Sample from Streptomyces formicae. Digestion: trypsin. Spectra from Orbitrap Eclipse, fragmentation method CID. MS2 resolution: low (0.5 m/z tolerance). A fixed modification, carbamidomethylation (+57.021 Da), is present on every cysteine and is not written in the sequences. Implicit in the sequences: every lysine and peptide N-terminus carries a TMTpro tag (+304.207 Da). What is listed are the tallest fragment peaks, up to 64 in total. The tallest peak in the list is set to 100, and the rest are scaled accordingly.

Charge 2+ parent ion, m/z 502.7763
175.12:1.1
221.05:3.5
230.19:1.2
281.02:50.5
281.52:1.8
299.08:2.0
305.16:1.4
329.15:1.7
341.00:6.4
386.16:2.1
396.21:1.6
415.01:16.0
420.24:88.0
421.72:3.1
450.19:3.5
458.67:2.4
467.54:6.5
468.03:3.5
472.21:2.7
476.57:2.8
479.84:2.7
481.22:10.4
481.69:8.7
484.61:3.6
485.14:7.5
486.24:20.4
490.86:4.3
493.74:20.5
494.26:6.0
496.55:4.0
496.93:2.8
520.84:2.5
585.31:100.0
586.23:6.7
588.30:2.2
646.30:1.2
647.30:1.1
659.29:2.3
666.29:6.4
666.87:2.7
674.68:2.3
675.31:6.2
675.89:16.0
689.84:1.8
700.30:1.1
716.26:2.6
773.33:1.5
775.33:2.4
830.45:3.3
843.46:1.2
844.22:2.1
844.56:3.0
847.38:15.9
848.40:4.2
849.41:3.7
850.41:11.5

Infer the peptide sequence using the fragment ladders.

For the precursor at m/z 502.7763 in charge state 2+, the neutral mass is 1003.538 Da.

b ladder, read from the N-terminal end, beginning with a proton (1.007):
b1 420.24: +419.23 = D with the terminal +304.21
b3 588.30: +168.06 = maybe A + P; order not shown
b4 659.29: +70.99 = A
b5 716.26: +56.97 = G
b? 830.45: +114.19 = tentatively N, or G + G
Subtracting water and the last b ion from MH+: 156.08 = R

From these steps alone: D{168.06}AG{114.19}R.

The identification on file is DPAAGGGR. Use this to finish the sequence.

PA accounts for the 168.06 gap (calc. 168.090).
GG accounts for the 114.19 gap (calc. 114.043).
Its calculated mass is 1003.537 Da, and the precursor gives 1003.538.

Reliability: 99%
Interpreted peaks: 175.12 [y1], 420.24 [b1], 493.74 [precursor-H2O 2+], 585.31 [y7], 586.23 [y7 13C], 588.30 [b3], 659.29 [b4], 716.26 [b5], 830.45 [b7]